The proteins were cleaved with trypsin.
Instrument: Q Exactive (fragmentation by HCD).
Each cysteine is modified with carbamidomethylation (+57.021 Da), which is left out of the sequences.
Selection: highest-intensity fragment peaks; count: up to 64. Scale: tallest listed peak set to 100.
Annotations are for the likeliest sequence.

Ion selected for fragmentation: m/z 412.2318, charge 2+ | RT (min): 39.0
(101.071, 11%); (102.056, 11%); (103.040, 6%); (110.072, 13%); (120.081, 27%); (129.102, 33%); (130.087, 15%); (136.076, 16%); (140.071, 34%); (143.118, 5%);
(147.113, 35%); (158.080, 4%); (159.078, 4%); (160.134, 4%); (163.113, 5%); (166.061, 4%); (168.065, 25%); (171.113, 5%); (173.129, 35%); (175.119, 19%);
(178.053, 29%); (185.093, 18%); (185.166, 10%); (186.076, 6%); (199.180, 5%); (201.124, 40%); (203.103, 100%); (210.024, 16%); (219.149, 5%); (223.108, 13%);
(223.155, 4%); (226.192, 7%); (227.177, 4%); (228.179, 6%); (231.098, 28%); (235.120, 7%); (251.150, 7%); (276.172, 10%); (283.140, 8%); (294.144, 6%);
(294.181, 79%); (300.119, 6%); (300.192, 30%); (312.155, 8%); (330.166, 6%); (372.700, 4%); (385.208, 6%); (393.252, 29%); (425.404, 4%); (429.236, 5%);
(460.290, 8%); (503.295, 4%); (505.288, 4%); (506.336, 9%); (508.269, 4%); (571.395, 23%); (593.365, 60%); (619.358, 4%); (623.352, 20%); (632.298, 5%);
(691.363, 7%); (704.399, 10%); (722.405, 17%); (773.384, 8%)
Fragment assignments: 147.11 (y1+), 294.18 (y2+), 393.25 (y3+), 506.34 (y4+), 593.37 (y5+), 722.41 (y6+), 231.10 (b2+), 129.10 (y1-H2O+), 130.09 (y1-NH3+), 276.17 (y2-H2O+), 704.40 (y6-H2O+), 300.12 (b3-H2O+), 203.10 (a2+), 173.13 (internal SL-CO), 201.12 (internal SL), 300.19 (internal SLV), 312.16 (internal ESL-H2O), 330.17 (internal ESL), 429.24 (internal ESLV), 102.06 (imm(E)), 120.08 (imm(F))
Leading candidate: TESLVFK, 99%
Mods: none
Chemical formula: C38H62N8O12
Monoisotopic mass: 822.4487 Da
Backbone bonds with an ion: 6 of 6
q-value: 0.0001
Neutral mass: 822.449 Da
Residues the ladder does not order: none